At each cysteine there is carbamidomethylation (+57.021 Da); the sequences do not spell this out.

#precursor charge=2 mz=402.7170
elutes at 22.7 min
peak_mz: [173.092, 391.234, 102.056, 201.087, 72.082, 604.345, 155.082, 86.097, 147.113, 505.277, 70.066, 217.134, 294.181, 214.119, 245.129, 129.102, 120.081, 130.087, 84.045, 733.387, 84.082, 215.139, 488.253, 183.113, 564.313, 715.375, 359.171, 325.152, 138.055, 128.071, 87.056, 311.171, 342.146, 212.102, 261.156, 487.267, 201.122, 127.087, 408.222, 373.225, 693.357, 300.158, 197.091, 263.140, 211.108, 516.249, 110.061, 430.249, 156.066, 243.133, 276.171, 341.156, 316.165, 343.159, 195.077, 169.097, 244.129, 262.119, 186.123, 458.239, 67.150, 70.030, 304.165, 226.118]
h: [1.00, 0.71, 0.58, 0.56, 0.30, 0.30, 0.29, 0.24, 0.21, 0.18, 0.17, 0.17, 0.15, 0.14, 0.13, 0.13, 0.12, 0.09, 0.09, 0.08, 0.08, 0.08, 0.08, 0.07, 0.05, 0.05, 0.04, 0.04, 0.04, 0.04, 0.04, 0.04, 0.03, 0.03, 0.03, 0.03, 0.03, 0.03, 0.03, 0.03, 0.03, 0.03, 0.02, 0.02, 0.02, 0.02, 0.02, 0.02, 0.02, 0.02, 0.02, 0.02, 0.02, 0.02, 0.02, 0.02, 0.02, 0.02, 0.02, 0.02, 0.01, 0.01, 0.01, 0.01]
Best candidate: AEVNPFK
ID confidence: 99%
Modifications: none
Formula: C37H57N9O11
Calculated monoisotopic mass: 803.4178 Da
Error: +2.1 ppm
Share of listed intensity explained: 81%
Stretches of unproven order: none
Labelled peaks: 173.09 = a2, 391.23 = y3, 102.06 = Imm-E, 201.09 = b2, 72.08 = Imm-V, 604.35 = y5, 147.11 = y1, 505.28 = y4, 70.07 = Imm-P, 217.13 = internal PF-CO, 294.18 = y2, 214.12 = internal VN, 245.13 = internal PF, 129.10 = y1-H2O, 120.08 = Imm-F, 130.09 = y1-NH3, 84.05 = Imm-E-H2O, 733.39 = y6, 84.08 = Imm-K-NH3, 488.25 = y4-NH3, 715.38 = y6-H2O, 359.17 = internal NPF, 325.15 = internal EVN-H2O, 87.06 = Imm-N, 311.17 = internal VNP, 212.10 = internal NP, 487.27 = y4-H2O, 373.23 = y3-H2O, 300.16 = b3, 276.17 = y2-H2O, 343.16 = internal EVN, 186.12 = internal VN-CO, 458.24 = internal VNPF

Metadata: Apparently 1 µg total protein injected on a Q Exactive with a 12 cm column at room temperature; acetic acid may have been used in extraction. Digest: trypsin. Ions fragmented via HCD.